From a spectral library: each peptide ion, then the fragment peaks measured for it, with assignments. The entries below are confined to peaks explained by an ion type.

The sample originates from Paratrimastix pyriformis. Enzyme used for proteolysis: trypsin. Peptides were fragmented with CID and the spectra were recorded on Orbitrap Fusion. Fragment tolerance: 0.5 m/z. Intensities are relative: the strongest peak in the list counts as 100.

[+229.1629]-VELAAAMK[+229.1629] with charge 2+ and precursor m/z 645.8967
<pre>
301.3 / 19 "a1";
329.3 / 39 "b1";
359.3 / 2 "y1-NH3";
376.3 / 41 "y1";
377.3 / 2 "y1 isotope";
430.3 / 9 "a2";
458.3 / 89 "b2";
459.2 / 5 "b2 isotope";
507.3 / 49 "y2";
508.1 / 4 "y2 isotope";
543.4 / 10 "a3";
571.3 / 100 "b3";
572.4 / 4 "b3 isotope";
578.5 / 65 "y3";
636.9 / 27 "precursor-H2O^2";
713.4 / 53 "b5";
714.5 / 3 "b5 isotope";
720.4 / 81 "y5";
721.5 / 5 "y5 isotope";
784.4 / 49 "b6";
833.5 / 65 "y6";
834.7 / 6 "y6 isotope";
915.5 / 22 "b7";
916.4 / 2 "b7 isotope";
944.6 / 6 "y7-H2O";
962.6 / 71 "y7";
963.8 / 4 "y7 isotope"
</pre>
Estimated confidence: 99%

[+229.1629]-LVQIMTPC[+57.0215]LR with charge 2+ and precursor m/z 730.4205
<pre>
288.2 / 2 "y2";
315.4 / 26 "a1";
343.3 / 68 "b1";
414.4 / 11 "a2";
431.2 / 3 "y3-NH3";
442.3 / 47 "b2";
528.2 / 30 "y4-NH3";
542.4 / 7 "a3";
545.3 / 35 "y4";
546.3 / 3 "y4 isotope";
570.3 / 60 "b3";
571.4 / 3 "b3 isotope";
628.4 / 3 "y5-H2O";
629.3 / 6 "y5-NH3";
646.3 / 26 "y5";
655.4 / 7 "a4";
683.4 / 56 "b4";
721.6 / 46 "precursor-H2O^2";
777.4 / 54 "y6";
814.6 / 38 "b5";
815.7 / 3 "b5 isotope";
887.6 / 6 "a6";
890.5 / 49 "y7";
891.6 / 6 "y7 isotope";
897.5 / 8 "b6-H2O";
915.6 / 77 "b6";
1000.6 / 6 "y8-H2O";
1001.5 / 8 "y8-NH3";
1018.5 / 81 "y8";
1019.5 / 14 "y8 isotope";
1117.7 / 100 "y9";
1257.8 / 4 "a9";
1285.9 / 13 "b9"
</pre>
Estimated confidence: 99%

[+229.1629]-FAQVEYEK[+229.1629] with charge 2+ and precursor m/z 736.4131
<pre>
349.3 / 16 "a1";
376.3 / 62 "y1";
377.3 / 63 "b1";
378.1 / 4 "b1 isotope";
420.4 / 10 "a2";
448.3 / 42 "b2";
449.3 / 5 "b2 isotope";
487.3 / 5 "y2-H2O";
505.4 / 32 "y2";
548.3 / 9 "a3 or y7^2";
576.3 / 99 "b3";
577.3 / 5 "b3 isotope";
647.4 / 17 "a4";
668.4 / 88 "y3";
669.4 / 8 "y3 isotope";
675.4 / 60 "b4";
676.5 / 6 "b4 isotope";
727.6 / 72 "precursor-H2O^2";
776.5 / 11 "a5";
797.5 / 100 "y4";
804.4 / 81 "b5";
805.5 / 6 "b5 isotope";
896.5 / 58 "y5";
897.6 / 6 "y5 isotope";
967.5 / 21 "b6";
1006.6 / 20 "y6-H2O";
1024.7 / 37 "y6";
1025.7 / 8 "y6 isotope";
1095.7 / 80 "y7"
</pre>
Estimated confidence: 99%

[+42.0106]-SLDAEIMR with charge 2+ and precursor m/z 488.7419
<pre>
175.1 / 31 "y1";
225.2 / 31 "b2-H2O";
243.2 / 11 "b2";
306.3 / 58 "y2";
330.2 / 3 "a3";
340.1 / 2 "b3-H2O";
358.2 / 41 "b3";
359.2 / 1 "b3 isotope";
411.2 / 3 "b4-H2O";
415.2 / 11 "y7-H2O^2";
419.3 / 48 "y3";
420.1 / 3 "y3 isotope";
424.2 / 100 "y7^2";
429.2 / 53 "b4";
430.4 / 3 "b4 isotope";
479.7 / 65 "precursor-H2O^2";
540.3 / 3 "b5-H2O";
548.3 / 68 "y4";
549.2 / 5 "y4 isotope";
558.2 / 38 "b5";
559.2 / 2 "b5 isotope";
619.3 / 62 "y5";
620.3 / 2 "y5 isotope";
653.3 / 2 "b6-H2O";
671.3 / 47 "b6";
672.4 / 2 "b6 isotope";
716.4 / 5 "y6-H2O";
734.4 / 93 "y6";
784.4 / 3 "b7-H2O";
802.4 / 37 "b7";
847.5 / 4 "y7"
</pre>
Estimated confidence: 99%

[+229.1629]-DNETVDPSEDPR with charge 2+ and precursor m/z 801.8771
<pre>
254.3 / 1 "y2-H2O";
272.2 / 44 "y2";
345.2 / 2 "b1";
689.4 / 1 "b4";
700.3 / 65 "y6";
788.4 / 3 "b5";
903.5 / 90 "b6";
1216.7 / 1 "b9";
1331.6 / 100 "b10"
</pre>
Estimated confidence: 99%